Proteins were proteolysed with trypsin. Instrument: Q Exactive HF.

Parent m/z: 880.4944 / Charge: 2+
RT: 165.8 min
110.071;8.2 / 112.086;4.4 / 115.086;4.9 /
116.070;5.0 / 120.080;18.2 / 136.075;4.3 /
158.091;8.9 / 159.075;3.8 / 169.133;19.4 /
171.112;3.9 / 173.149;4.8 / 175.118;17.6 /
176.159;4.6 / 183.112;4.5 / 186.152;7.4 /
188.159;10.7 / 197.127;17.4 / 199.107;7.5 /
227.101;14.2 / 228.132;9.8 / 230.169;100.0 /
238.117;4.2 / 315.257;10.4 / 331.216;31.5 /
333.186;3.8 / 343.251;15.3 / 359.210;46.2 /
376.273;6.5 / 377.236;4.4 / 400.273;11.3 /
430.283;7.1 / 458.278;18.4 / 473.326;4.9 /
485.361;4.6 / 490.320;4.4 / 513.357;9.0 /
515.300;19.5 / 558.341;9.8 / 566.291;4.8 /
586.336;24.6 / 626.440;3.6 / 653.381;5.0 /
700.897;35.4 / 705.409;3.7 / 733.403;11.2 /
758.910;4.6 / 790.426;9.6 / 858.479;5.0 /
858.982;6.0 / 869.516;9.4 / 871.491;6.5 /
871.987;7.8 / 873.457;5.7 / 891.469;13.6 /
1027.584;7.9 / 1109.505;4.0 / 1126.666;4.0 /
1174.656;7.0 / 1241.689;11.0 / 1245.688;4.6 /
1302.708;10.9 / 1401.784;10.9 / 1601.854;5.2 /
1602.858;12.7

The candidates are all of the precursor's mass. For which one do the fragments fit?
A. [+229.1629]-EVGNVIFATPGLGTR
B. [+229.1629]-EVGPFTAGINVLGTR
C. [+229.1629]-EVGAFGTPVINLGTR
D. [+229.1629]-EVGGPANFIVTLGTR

Result: C, [+229.1629]-EVGAFGTPVINLGTR.

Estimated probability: 99%
Assigned peaks: 230.169 = intact tag; 359.210 = b_1; 331.216 = a_1; 586.336 = b_4; 515.300 = b_3; 169.133 = int(PV-CO); 458.278 = b_2; 120.080 = imm. F; 175.118 = y_1; 197.127 = int(PV); 891.469 = b_7; 733.403 = b_5; 1302.708 = y_13; 1401.784 = y_14; 228.132 = int(IN); 558.341 = a_4; 790.426 = b_6; 869.516 = y_8; 158.091 = y_1-NH3; 1027.584 = y_10; 871.987 = prec-NH3++; 199.107 = int(TP); 430.283 = a_2; 1174.656 = y_11; 871.491 = prec-H2O++; 873.457 = b_7-H2O; 1245.688 = y_12; 112.086 = imm. R-NH3; 171.112 = int(LG); 159.075 = int(GT); 333.186 = y_3; 705.409 = a_5